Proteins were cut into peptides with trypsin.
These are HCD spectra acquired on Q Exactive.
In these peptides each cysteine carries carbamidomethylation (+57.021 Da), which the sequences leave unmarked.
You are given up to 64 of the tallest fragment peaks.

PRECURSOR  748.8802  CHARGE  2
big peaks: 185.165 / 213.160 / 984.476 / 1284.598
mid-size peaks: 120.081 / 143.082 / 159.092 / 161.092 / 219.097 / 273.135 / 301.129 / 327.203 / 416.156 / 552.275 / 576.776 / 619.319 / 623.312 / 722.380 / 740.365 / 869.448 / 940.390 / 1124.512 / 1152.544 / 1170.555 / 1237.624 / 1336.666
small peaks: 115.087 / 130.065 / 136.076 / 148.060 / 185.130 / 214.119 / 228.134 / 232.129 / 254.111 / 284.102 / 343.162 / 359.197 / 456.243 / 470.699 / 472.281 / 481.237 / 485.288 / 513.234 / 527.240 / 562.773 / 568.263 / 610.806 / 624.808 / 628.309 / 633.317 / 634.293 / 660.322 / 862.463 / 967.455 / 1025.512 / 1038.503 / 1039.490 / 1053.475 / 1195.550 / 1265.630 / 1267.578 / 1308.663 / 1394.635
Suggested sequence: not identified